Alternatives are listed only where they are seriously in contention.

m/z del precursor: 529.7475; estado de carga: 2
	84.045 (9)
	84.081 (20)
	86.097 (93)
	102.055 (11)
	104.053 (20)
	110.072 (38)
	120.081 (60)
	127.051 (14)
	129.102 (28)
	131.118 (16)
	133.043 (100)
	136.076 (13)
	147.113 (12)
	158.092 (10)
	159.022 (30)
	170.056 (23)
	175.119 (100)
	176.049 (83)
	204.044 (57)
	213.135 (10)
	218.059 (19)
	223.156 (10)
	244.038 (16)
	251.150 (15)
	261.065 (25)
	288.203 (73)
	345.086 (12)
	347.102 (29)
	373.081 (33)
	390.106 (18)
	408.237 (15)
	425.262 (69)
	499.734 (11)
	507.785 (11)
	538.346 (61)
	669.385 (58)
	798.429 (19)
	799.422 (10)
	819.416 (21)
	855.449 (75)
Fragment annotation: 84.045 = Imm-E-H2O, 86.097 = Imm-L/I, 102.055 = Imm-E, 104.053 = Imm-M, 110.072 = Imm-H, 133.043 = Imm-C(cam), 158.092 = y1-NH3, 175.119 = y1, 176.049 = a1, 204.044 = b1, 223.156 = internal-LH-CO, 251.150 = internal-LH, 261.065 = b2, 288.203 = y2, 390.106 = b3, 408.237 = y3-NH3, 425.262 = y3, 538.346 = y4, 669.385 = y5, 798.429 = y6, 855.449 = y7
What it could be:
  (carb)-C(cam)GEMLHIR (secure)
Molecular formula: C42H71N15O13S2
Intensity explained: 71%
Protein: Aquaporin-3 (AQP3, Q92482)
Observed mass: 1057.480 Da

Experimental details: Sample from Homo sapiens. Sample conditions: material: lung tissue; clinical group: lung squamous cell carcinoma tumor; method: label-free LC-MS/MS, Q Exactive, basic reversed-phase fractionation; fraction: bRPLC fraction 07. Digestion was done with trypsin. Fragmentation was carried out by HCD.